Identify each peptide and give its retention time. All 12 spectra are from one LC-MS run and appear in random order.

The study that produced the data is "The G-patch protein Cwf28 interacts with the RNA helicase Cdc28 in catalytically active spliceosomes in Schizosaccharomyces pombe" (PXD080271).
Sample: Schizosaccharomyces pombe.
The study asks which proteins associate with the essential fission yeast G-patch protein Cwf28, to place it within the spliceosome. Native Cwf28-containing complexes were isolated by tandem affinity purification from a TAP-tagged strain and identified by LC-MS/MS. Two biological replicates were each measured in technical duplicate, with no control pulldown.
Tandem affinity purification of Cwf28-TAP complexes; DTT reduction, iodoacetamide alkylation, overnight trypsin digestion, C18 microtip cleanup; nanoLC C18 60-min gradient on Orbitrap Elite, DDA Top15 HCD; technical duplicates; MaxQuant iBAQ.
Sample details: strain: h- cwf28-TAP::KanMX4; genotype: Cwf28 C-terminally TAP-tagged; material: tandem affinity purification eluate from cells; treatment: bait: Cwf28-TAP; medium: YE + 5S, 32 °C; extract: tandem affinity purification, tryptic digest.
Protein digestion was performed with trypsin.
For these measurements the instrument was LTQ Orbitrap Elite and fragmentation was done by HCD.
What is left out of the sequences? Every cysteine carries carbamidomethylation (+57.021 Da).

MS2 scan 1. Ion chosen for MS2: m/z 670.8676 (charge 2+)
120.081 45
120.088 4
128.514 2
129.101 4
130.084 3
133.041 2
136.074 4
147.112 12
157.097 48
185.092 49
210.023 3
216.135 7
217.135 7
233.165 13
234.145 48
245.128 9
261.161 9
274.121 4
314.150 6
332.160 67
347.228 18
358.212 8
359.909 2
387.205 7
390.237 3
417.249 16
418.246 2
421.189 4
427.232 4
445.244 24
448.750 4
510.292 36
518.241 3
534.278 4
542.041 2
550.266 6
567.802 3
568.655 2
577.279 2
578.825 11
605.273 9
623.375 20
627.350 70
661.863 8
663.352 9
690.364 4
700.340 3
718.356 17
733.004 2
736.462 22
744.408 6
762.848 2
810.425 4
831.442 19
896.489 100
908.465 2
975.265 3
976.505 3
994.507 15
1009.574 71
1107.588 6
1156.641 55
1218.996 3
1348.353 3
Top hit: SPFLCLIYISK
Certainty: almost certain, 99%
Fragment ions:
* 896.489 = y7
* 1009.574 = y8
* 627.350 = y10++
* 332.160 = b3
* 1156.641 = y9
* 185.092 = b2
* 157.097 = a2
* 234.145 = y2
* 120.081 = imm. F
* 510.292 = y4
* 445.244 = b4
* 736.462 = y6
* 623.375 = y5
* 831.442 = b7
* 347.228 = y3
* 718.356 = b6
* 417.249 = a4
* 994.507 = b8
* 233.165 = FL-CO internal
* 147.112 = y1
* 578.825 = y9++
* 245.128 = PF internal
* 605.273 = b5
* 261.161 = FL internal
* 661.863 = parent-H2O++
* 358.212 = PFL internal
* 216.135 = y2-H2O
* 217.135 = PF-CO internal
* 387.205 = LCL internal
* 314.150 = b3-H2O
* 1107.588 = b9
* 744.408 = PFLCLI internal
* 550.266 = CLIY internal
* 136.074 = imm. Y
* 421.189 = FLC internal
* 274.121 = LC internal
* 427.232 = b4-H2O
* 690.364 = a6
* 448.750 = y7++
* 129.101 = y1-H2O
* 518.241 = PFLC internal
* 390.237 = LIY internal
* 130.084 = y1-NH3
* 577.279 = a5
* 133.041 = imm. C(cam)
RT: 66.8 min

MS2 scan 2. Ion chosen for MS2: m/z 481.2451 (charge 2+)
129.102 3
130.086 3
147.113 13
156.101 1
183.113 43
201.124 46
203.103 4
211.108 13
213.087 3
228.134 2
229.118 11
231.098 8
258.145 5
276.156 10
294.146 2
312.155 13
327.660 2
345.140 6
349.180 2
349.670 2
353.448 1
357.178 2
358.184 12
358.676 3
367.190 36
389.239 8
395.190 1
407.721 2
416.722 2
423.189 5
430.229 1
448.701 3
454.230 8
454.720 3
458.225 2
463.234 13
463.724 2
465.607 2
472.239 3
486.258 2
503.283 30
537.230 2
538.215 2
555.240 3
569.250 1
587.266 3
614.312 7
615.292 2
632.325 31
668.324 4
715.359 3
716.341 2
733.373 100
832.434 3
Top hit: EVTENLEK
Certainty: almost certain, 99%
Fragment ions:
* 733.373 = y6
* 201.124 = a2
* 367.190 = y6++
* 632.325 = y5
* 503.283 = y4
* 312.155 = b3-H2O
* 147.113 = y1
* 211.108 = b2-H2O
* 358.184 = y6-H2O++
* 229.118 = b2
* 276.156 = y2
* 389.239 = y3
* 231.098 = TE internal
* 614.312 = y5-H2O
* 345.140 = TEN internal
* 258.145 = y2-H2O
* 668.324 = b6-H2O
* 203.103 = TE-CO internal
* 129.102 = y1-H2O
* 832.434 = y7
* 555.240 = b5-H2O
* 213.087 = TE-H2O internal
* 715.359 = y6-H2O
* 130.086 = y1-NH3
* 358.676 = y6-NH3++
* 472.239 = parent-H2O++
* 416.722 = y7++
* 357.178 = ENL internal
* 486.258 = y4-NH3
* 615.292 = y5-NH3
* 716.341 = y6-NH3
* 228.134 = NL internal
* 407.721 = y7-H2O++
* 458.225 = TENL internal
RT: 34.1 min

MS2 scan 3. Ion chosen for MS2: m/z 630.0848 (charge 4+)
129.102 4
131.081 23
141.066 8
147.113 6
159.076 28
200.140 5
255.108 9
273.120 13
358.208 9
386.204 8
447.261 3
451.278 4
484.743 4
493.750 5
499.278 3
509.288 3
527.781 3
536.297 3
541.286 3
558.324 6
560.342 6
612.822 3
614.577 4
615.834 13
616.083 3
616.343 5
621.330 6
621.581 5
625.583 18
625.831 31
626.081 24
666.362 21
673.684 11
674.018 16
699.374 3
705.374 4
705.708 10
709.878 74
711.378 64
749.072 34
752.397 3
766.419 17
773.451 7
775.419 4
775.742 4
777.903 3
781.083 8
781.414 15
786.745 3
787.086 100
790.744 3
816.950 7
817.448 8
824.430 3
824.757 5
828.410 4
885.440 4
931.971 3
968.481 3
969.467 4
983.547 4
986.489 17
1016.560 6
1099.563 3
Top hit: GTNILRDDTLSTDVDKNVLNSVK
Certainty: almost certain, 99%
Fragment ions:
* 787.086 = y21+++
* 709.878 = y13++
* 711.378 = y19+++
* 749.072 = y20+++
* 625.831 = parent-NH3++++
* 159.076 = b2
* 626.081 = parent-NH3++++ 13C
* 131.081 = a2
* 666.362 = y12++
* 625.583 = parent-H2O++++
* 766.419 = y14++
* 986.489 = b9
* 674.018 = y18+++ 13C
* 615.834 = y11++
* 273.120 = b3
* 673.684 = y18+++
* 358.208 = a4
* 255.108 = b3-H2O
* 386.204 = b4
* 817.448 = y15++ 13C
* 141.066 = b2-H2O
* 816.950 = y15++
* 773.451 = y7
* 558.324 = y10++
* 560.342 = y5
* 147.113 = y1
* 493.750 = b9++
* 484.743 = b9-H2O++
* 451.278 = y8++
* 969.467 = b9-NH3
* 129.102 = y1-H2O
* 885.440 = b8
* 447.261 = y4
* 968.481 = b9-H2O
* 541.286 = b10-H2O++
* 931.971 = y17++
RT: 53.5 min

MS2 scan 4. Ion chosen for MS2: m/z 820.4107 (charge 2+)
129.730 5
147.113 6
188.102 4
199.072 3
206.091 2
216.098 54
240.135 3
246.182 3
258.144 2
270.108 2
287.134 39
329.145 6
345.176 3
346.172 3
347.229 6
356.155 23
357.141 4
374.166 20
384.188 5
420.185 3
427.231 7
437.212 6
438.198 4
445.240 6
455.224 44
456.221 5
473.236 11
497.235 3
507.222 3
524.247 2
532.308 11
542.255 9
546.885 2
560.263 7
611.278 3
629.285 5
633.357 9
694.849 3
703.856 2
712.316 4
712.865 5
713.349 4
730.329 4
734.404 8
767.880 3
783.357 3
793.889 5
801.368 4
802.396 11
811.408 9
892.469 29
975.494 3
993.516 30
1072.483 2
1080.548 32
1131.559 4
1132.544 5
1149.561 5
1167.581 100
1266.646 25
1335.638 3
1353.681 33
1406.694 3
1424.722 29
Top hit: SQASVSSTASTTGQTVK
Certainty: almost certain, 99%
Fragment ions:
* 1167.581 = y12
* 216.098 = b2
* 455.224 = b5-H2O
* 287.134 = b3
* 1353.681 = y14
* 1080.548 = y11
* 993.516 = y10
* 1424.722 = y15
* 892.469 = y9
* 1266.646 = y13
* 356.155 = b4-H2O
* 374.166 = b4
* 473.236 = b5
* 532.308 = y5
* 811.408 = parent-H2O++
* 542.255 = b6-H2O
* 633.357 = y6
* 734.404 = y7
* 560.263 = b6
* 347.229 = y3
* 147.113 = y1
* 445.240 = a5
* 712.865 = y15++
* 1149.561 = y12-H2O
* 629.285 = b7-H2O
* 801.368 = b9-H2O
* 730.329 = b8-H2O
* 188.102 = a2
* 357.141 = b4-NH3
* 240.135 = ASV-H2O internal
* 246.182 = y2
* 199.072 = b2-NH3
* 345.176 = ASVS internal
* 767.880 = y16-H2O++
* 1406.694 = y15-H2O
* 346.172 = a4
* 270.108 = b3-NH3
* 703.856 = y15-H2O++
* 258.144 = ASV internal
RT: 33.5 min

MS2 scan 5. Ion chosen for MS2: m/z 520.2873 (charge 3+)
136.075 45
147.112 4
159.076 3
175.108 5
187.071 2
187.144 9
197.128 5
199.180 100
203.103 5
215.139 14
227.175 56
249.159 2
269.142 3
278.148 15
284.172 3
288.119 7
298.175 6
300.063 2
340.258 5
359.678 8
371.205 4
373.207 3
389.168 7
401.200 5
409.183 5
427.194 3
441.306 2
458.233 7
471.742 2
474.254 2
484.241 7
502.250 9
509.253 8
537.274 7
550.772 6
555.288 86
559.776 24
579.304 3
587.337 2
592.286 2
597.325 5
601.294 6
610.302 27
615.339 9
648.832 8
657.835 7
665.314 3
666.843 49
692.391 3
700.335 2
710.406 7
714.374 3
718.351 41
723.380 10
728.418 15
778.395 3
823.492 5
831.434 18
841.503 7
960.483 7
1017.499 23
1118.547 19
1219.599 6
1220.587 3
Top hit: LLLTTGEIYPSSHK
Certainty: almost certain, 99%
Fragment ions:
* 199.180 = a2
* 555.288 = y5
* 227.175 = b2
* 666.843 = y12++
* 136.075 = imm. Y
* 718.351 = y6
* 610.302 = y11++
* 559.776 = y10++
* 1017.499 = y9
* 1118.547 = y10
* 831.434 = y7
* 728.418 = b7
* 278.148 = y5++
* 215.139 = LT internal
* 723.380 = y13++
* 187.144 = LT-CO internal
* 509.253 = y9++
* 359.678 = y6++
* 657.835 = y12-H2O++
* 537.274 = y5-H2O
* 458.233 = y4
* 841.503 = b8
* 288.119 = TGE internal
* 960.483 = y8
* 710.406 = b7-H2O
* 389.168 = TTGE internal
* 550.772 = y10-H2O++
* 1219.599 = y11
* 601.294 = y11-H2O++
* 197.128 = LT-H2O internal
* 203.103 = TT internal
* 175.108 = TT-CO internal
* 401.200 = TGEI internal
* 409.183 = PSSH internal
* 823.492 = b8-H2O
* 340.258 = b3
* 371.205 = y3
* 147.112 = y1
* 284.172 = y2
* 373.207 = LTTG internal
* 714.374 = y13-H2O++
* 159.076 = TG internal
* 269.142 = y5-H2O++
* 187.071 = GE internal
* 441.306 = b4
* 700.335 = y6-H2O
* 471.742 = y8-H2O++
RT: 49.5 min

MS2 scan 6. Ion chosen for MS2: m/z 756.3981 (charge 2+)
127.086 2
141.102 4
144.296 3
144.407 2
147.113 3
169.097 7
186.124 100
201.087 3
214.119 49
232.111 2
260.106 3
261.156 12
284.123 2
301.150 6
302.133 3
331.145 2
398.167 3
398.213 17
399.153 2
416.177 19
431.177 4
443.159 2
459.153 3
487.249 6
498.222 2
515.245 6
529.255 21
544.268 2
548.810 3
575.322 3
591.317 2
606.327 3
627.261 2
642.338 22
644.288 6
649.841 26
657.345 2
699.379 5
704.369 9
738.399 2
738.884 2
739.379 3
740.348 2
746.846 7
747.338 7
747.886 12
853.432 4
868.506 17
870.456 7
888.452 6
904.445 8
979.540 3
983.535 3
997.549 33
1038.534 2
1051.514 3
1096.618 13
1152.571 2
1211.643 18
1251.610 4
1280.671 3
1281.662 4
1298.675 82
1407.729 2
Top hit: NVSDVELLLMHNK
Certainty: almost certain, 99%
Fragment ions:
* 186.124 = a2
* 1298.675 = y11
* 214.119 = b2
* 997.549 = y8
* 649.841 = y11++
* 642.338 = y5
* 529.255 = y4
* 416.177 = b4
* 1211.643 = y10
* 398.213 = y3
* 868.506 = y7
* 1096.618 = y9
* 261.156 = y2
* 747.886 = parent-NH3++
* 870.456 = b8
* 301.150 = b3
* 515.245 = b5
* 644.288 = b6
* 487.249 = a5
* 699.379 = y12++
* 853.432 = b8-NH3
* 431.177 = SDVE internal
* 983.535 = b9
* 398.167 = b4-H2O
* 606.327 = y10++
* 548.810 = y9++
* 302.133 = VSD internal
* 147.113 = y1
* 979.540 = y8-H2O
* 1280.671 = y11-H2O
* 627.261 = b6-NH3
* 740.348 = b7-NH3
* 738.399 = y6-NH3
* 399.153 = b4-NH3
* 284.123 = b3-NH3
* 498.222 = b5-NH3
RT: 55.8 min

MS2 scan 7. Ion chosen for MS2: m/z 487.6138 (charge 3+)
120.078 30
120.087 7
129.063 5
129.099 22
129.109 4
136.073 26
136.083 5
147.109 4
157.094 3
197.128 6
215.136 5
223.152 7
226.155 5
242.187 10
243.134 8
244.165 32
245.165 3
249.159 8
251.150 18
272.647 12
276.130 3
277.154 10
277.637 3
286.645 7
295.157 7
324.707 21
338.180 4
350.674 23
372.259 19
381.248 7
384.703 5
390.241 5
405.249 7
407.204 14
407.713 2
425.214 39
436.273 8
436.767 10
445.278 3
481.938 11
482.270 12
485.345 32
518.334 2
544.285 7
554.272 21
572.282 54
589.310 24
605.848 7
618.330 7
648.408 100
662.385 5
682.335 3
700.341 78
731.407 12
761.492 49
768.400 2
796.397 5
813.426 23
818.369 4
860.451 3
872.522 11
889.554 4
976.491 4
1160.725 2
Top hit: HLSSFQIYLKPK
Certainty: almost certain, 99%
Fragment ions:
* 648.408 = y5
* 700.341 = b6
* 572.282 = b5
* 761.492 = y6
* 425.214 = b4
* 485.345 = y4
* 244.165 = y2
* 813.426 = b7
* 350.674 = b6++
* 324.707 = y5++
* 554.272 = b5-H2O
* 372.259 = y3
* 251.150 = b2
* 407.204 = b4-H2O
* 482.270 = parent-NH3+++ 13C
* 872.522 = y7-NH3
* 481.938 = parent-NH3+++
* 436.767 = y7-NH3++
* 242.187 = LK internal
* 277.154 = IY internal
* 249.159 = IY-CO internal
* 381.248 = y6++
* 286.645 = b5++
* 605.848 = y10++
* 544.285 = a5
* 405.249 = YLK internal
* 662.385 = y11++
* 226.155 = y2-H2O
* 390.241 = IYL internal
* 796.397 = b7-NH3
* 889.554 = y7
* 976.491 = b8
* 338.180 = b3
* 445.278 = y7++
* 682.335 = b6-H2O
* 277.637 = b5-H2O++
* 518.334 = IYLK internal
RT: 45.5 min

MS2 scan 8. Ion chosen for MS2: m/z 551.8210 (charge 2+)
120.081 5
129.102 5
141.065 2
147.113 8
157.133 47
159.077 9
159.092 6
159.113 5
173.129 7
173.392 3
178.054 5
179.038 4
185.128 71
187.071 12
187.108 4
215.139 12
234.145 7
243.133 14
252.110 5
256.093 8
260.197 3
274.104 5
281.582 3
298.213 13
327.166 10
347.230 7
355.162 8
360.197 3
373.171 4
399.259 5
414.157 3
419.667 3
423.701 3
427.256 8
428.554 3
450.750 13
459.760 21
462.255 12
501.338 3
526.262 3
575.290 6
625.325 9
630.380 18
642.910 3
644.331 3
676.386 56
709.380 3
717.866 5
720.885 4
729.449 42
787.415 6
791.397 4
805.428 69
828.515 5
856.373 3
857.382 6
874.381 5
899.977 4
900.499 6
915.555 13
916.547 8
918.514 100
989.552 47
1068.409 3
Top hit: LALETIDLSK
Certainty: almost certain, 99%
Fragment ions:
* 918.514 = y8
* 185.128 = b2
* 805.428 = y7
* 676.386 = y6
* 157.133 = a2
* 989.552 = y9
* 459.760 = y8++
* 243.133 = LE internal
* 450.750 = y8-H2O++
* 298.213 = b3
* 462.255 = y4
* 215.139 = TI internal
* 427.256 = b4
* 147.113 = y1
* 347.230 = y3
* 234.145 = y2
* 900.499 = y8-H2O
* 787.415 = y7-H2O
* 399.259 = a4
* 129.102 = y1-H2O
RT: 55.5 min

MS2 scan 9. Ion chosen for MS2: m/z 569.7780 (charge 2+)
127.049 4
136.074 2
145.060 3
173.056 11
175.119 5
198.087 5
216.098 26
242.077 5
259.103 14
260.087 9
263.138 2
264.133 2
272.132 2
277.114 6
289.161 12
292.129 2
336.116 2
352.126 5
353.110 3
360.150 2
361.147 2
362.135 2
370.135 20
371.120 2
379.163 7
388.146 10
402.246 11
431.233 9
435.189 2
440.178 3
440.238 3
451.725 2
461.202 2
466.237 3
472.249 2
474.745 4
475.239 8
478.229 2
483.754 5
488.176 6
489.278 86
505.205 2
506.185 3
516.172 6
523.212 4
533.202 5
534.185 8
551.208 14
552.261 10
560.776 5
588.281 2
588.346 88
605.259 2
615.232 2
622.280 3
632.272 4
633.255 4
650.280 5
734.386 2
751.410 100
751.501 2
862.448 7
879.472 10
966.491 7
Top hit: GDSQYVSINR
Certainty: almost certain, 99%
Fragment ions:
* 751.410 = y6
* 588.346 = y5
* 489.278 = y4
* 216.098 = SQ internal
* 370.135 = b4-H2O
* 551.208 = b5
* 289.161 = y2
* 402.246 = y3
* 173.056 = b2
* 388.146 = b4
* 879.472 = y7
* 431.233 = y7-H2O++
* 260.087 = b3
* 534.185 = b5-NH3
* 475.239 = y8-NH3++
* 966.491 = y8
* 379.163 = SQY internal
* 862.448 = y7-NH3
* 198.087 = SQ-H2O internal
* 560.776 = parent-H2O++
* 242.077 = b3-H2O
* 533.202 = b5-H2O
* 175.119 = y1
* 483.754 = y8++
* 650.280 = b6
* 632.272 = b6-H2O
* 523.212 = a5
* 474.745 = y8-H2O++
* 633.255 = b6-NH3
* 145.060 = a2
* 440.238 = y7++
* 622.280 = a6
* 734.386 = y6-NH3
* 360.150 = a4
* 292.129 = QY internal
* 263.138 = YV internal
* 264.133 = QY-CO internal
* 136.074 = imm. Y
* 478.229 = SQYV internal
* 272.132 = y2-NH3
* 371.120 = b4-NH3
* 472.249 = y4-NH3
RT: 40.1 min

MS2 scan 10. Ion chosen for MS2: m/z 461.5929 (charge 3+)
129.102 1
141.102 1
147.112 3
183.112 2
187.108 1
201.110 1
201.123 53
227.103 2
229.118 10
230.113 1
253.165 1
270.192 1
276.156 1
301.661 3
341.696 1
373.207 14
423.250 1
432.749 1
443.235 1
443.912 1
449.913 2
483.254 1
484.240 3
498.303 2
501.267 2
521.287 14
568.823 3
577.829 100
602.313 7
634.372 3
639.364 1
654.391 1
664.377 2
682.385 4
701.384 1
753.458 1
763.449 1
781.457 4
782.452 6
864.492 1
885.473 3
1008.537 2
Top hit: DLIRPSVTQPEK
Certainty: almost certain, 99%
Fragment ions:
* 577.829 = y10++
* 201.123 = a2
* 521.287 = y9++
* 373.207 = y3
* 229.118 = b2
* 602.313 = y5
* 682.385 = b6
* 781.457 = b7
* 147.112 = y1
* 885.473 = y8
* 634.372 = y11++
* 568.823 = y10-H2O++
* 301.661 = y5++
* 484.240 = y4-NH3
* 227.103 = PE internal
* 498.303 = b4
* 501.267 = y4
* 664.377 = b6-H2O
* 129.102 = y1-H2O
* 753.458 = a7
* 483.254 = y4-H2O
* 230.113 = TQ internal
* 443.235 = y8++
* 763.449 = b7-H2O
* 701.384 = y6
* 276.156 = y2
* 423.250 = y11+++
* 270.192 = IR internal
* 432.749 = b8-H2O++
* 187.108 = y3++
* 341.696 = b6++
* 864.492 = b8-H2O
* 654.391 = a6
RT: 41.4 min

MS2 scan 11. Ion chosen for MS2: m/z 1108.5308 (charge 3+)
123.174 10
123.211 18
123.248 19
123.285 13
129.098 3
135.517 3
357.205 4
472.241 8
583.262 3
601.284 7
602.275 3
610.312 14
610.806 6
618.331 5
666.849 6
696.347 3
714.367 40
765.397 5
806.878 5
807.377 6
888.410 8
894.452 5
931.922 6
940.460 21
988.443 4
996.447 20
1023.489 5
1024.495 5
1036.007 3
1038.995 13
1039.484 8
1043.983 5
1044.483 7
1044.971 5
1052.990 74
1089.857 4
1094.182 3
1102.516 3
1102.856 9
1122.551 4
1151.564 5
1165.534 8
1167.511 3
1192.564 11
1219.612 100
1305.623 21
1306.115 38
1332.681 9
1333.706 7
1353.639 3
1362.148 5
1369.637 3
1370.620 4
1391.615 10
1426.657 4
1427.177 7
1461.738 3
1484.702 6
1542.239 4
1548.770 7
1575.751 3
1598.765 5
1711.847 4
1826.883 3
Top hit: KDIDELPEPSNMKDYSEIPVEEFGAAMLR
Certainty: almost certain, 99%
Fragment ions:
* 1219.612 = y11
* 1052.990 = b18++
* 714.367 = b6
* 1306.115 = y23++ 13C
* 940.460 = b8
* 1305.623 = y23++
* 996.447 = b17++
* 610.312 = y11++
* 1192.564 = y21++
* 1332.681 = y12
* 1102.856 = parent-NH3+++
* 472.241 = b4
* 888.410 = b15++
* 601.284 = b5
* 1044.483 = b18-NH3++
* 1548.770 = y14
* 666.849 = y12++
* 807.377 = b14++ 13C
* 931.922 = b16++
* 894.452 = y8
* 806.878 = b14++
* 765.397 = y7
* 1043.983 = b18-H2O++
* 1024.495 = y9 13C
* 1023.489 = y9
* 618.331 = y6
* 1362.148 = y24++
* 1711.847 = y15
* 1122.551 = y10
* 1426.657 = y25++
* 583.262 = b5-H2O
* 1353.639 = b23++
* 1102.516 = parent-H2O+++
* 696.347 = b6-H2O
* 1826.883 = y16
* 1461.738 = y13
* 1369.637 = b12
RT: 66.1 min

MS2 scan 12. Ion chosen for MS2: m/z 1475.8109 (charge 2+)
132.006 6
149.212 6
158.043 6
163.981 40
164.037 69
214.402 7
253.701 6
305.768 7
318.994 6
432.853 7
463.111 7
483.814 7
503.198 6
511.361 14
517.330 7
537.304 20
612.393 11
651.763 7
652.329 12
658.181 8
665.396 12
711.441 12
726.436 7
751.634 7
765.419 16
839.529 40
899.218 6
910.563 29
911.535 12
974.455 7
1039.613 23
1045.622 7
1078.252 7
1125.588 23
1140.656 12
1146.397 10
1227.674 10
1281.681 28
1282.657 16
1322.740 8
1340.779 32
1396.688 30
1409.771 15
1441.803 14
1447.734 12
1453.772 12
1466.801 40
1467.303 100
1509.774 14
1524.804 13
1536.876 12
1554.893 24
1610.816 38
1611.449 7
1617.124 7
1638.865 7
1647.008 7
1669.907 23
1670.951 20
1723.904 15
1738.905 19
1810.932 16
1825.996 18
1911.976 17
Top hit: KVVLATNIAETSITIDGVNFVIDSGFVK
Certainty: almost certain, 99%
Fragment ions:
* 1467.303 = parent-NH3++
* 839.529 = b8
* 1466.801 = parent-H2O++
* 1610.816 = y15
* 1340.779 = b13
* 1396.688 = y13
* 910.563 = b9
* 1281.681 = y12
* 1554.893 = b15
* 1039.613 = b10
* 1125.588 = y10
* 1669.907 = b16
* 537.304 = y5
* 1825.996 = b18
* 1911.976 = y18
* 1810.932 = y17
* 765.419 = y7
* 1723.904 = y16
* 1509.774 = y14
* 1441.803 = b14
* 511.361 = b5
* 1536.876 = b15-H2O
* 1140.656 = b11
* 652.329 = y6
* 612.393 = b6
* 1227.674 = b12
* 1322.740 = b13-H2O
* 726.436 = b7
RT: 73.7 min